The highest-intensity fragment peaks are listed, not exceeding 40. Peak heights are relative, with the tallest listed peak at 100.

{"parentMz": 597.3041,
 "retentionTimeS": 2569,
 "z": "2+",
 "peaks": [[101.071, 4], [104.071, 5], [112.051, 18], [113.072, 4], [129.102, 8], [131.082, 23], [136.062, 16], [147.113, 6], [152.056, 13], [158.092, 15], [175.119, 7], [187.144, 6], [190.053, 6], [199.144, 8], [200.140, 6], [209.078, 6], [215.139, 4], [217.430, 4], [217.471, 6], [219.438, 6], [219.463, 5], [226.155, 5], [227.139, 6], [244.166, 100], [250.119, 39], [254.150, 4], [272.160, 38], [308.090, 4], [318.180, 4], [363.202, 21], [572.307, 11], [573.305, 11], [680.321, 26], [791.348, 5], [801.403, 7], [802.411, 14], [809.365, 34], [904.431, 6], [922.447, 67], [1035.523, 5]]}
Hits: {"(cam)-TLLEADPYSK": "60%"}
Observed mass: 1192.594 Da
Matched peaks: {"y1-H2O": 129.102, "a1": 131.082, "y1": 147.113, "a2": 244.166, "b2-H2O": 254.150, "b2": 272.160, "y6": 680.321, "y7-H2O": 791.348, "y7": 809.365, "y8-H2O": 904.431, "y8": 922.447, "y9": 1035.523}

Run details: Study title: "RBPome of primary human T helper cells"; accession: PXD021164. Sample species: Homo sapiens. Recorded for this sample: material: CD4+ T helper cells (TH0 culture); treatment: UV crosslinking; extract: oligo-dT RNA interactome capture eluate, RNase treated. Cleavage enzyme: trypsin. Peptides were fragmented with HCD and the spectra were recorded on Q Exactive HF.